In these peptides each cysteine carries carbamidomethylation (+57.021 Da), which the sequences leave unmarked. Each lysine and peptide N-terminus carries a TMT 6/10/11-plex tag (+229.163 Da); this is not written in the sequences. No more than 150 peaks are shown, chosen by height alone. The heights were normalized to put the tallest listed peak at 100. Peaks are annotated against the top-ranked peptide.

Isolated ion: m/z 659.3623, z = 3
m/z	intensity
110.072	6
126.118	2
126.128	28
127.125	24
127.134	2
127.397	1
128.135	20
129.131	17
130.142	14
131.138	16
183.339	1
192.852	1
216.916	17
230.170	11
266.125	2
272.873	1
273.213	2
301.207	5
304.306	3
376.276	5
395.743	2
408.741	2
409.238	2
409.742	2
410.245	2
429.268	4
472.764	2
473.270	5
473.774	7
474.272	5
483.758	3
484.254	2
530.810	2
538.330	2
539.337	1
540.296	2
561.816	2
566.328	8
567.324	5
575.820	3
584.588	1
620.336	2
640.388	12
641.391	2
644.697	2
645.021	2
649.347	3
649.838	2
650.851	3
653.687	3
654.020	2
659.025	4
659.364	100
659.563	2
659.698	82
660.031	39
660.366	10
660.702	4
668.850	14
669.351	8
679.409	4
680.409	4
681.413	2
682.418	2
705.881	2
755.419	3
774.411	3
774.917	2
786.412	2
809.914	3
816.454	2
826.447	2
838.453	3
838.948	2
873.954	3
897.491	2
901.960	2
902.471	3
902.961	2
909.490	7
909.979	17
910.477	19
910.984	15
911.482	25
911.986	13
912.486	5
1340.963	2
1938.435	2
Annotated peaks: none
Candidate peptides: not identified

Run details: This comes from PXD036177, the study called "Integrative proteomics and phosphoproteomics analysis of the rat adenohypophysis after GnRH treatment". The sample was sourced from Rattus norvegicus. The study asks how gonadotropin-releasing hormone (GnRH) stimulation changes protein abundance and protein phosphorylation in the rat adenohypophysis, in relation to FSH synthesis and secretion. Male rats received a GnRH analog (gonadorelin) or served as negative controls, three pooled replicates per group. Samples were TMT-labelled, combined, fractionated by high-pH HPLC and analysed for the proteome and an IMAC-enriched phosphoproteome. Recorded for this sample: material: adenohypophysis; multiplexed conditions: negative control and GnRH (gonadorelin) treated. Digestion of the proteins employed trypsin. Tandem mass spectra were obtained on Q Exactive HF by means of HCD fragmentation.